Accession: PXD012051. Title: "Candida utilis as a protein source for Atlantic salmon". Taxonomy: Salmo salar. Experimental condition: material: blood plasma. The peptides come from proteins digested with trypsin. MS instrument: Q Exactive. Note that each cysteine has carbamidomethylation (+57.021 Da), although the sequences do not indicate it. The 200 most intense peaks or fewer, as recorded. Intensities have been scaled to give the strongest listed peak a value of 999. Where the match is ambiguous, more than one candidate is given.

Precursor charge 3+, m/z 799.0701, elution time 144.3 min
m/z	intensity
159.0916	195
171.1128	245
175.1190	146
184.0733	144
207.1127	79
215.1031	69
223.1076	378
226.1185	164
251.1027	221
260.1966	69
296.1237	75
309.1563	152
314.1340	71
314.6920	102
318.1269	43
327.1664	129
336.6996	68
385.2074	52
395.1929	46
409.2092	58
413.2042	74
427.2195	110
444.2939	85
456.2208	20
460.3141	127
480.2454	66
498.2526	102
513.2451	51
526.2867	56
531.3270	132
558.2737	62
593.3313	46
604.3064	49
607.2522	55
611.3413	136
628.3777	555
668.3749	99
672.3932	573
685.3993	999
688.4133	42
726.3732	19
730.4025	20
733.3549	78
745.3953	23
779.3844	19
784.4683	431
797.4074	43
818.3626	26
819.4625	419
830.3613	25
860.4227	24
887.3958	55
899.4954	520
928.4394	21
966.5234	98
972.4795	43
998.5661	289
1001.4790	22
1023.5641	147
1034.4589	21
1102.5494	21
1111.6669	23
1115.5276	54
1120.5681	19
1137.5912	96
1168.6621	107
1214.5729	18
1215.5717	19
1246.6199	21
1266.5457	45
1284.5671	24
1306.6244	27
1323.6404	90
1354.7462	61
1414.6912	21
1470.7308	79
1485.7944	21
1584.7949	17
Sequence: SYFPQTWMWGIVDVGPSGLVR (99%)
Calculated monoisotopic mass: 2394.1831 Da
Cleavages seen: 13 of 20
From protein: Complement C4 (LOC106612870, A0A1S3T028)
Protein positions: 772-792
Organism: Salmo salar
Precursor neutral mass: 2394.188 Da
Residues the ladder does not order: S1-Y2, F3-W7, G18-V20
Fragment ions: 685.3993 [y7]; 628.3777 [y6]; 899.4954 [y9]; 784.4683 [y8]; 223.1076 [a2]; 998.5661 [y10]; 171.1128 [GI internal]; 251.1027 [b2]; 159.0916 [W immonium]; 226.1185 [PQ internal]; 309.1563 [PQT-H2O internal]; 175.1190 [y1]; 531.3270 [y5]; 327.1664 [PQT internal]; 1168.6621 [y12]; 314.6920 [y6^2+]; 668.3749 [y7-NH3]; 444.2939 [y4]; 215.1031 [VD internal]; 1354.7462 [y13]; 385.2074 [GIVD internal]; 513.2451 [PQTW internal]; 1266.5457 [b10-H2O]; 318.1269 [WM internal]; 830.3613 [PQTWMW internal]; 1284.5671 [b10]; 1485.7944 [y14]